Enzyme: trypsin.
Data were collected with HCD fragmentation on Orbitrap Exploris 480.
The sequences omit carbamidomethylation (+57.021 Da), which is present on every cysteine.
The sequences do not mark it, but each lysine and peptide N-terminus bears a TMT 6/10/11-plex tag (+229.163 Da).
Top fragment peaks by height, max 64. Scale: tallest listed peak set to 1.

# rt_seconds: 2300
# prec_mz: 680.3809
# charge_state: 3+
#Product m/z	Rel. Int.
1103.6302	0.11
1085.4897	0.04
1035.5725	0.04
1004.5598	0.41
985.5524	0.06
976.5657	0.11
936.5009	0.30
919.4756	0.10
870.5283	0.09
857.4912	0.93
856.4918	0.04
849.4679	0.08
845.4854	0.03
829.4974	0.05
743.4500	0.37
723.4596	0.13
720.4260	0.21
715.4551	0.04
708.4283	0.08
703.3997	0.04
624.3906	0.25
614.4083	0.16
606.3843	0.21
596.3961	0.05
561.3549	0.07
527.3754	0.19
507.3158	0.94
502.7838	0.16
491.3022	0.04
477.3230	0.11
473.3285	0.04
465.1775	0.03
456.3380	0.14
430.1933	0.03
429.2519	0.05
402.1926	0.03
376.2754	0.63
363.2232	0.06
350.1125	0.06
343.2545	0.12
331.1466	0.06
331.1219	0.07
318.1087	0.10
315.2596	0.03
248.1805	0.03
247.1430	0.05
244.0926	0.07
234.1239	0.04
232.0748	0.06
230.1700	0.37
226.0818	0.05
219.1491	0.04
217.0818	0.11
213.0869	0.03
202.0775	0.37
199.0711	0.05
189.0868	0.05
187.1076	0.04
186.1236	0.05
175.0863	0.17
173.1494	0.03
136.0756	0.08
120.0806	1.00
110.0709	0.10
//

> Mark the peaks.
376.28 (y1 +K), 507.32 (y2 +M), 606.38 (y3 +V), 720.43 (y4 +N), 849.47 (y5 +E), 936.50 (y6 +S), 1035.57 (y7 +V), 343.25 (b1 +L), 456.34 (b2 +I), 527.38 (b3 +A), 614.41 (b4 +S), 743.45 (b5 +E), 857.49 (b6 +N), 1004.56 (b7 +F), 1103.63 (b8 +V), 703.40 (y4-NH3), 919.48 (y6-NH3), 596.40 (b4-H2O), 315.26 (a1), 715.46 (a5), 829.50 (a6), 976.57 (a7), 187.11 (int VS), 189.09 (int SE-CO), 199.07 (int SE-H2O), 217.08 (int SE), 219.15 (int FV-CO), 226.08 (int EN-H2O), 244.09 (int EN), 247.14 (int FV), 331.12 (int SEN), 430.19 (int VSEN), 120.08 (imm(F)), 230.17 (cleaved tag)

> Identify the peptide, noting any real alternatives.
LIASENFVSENVMK (99%)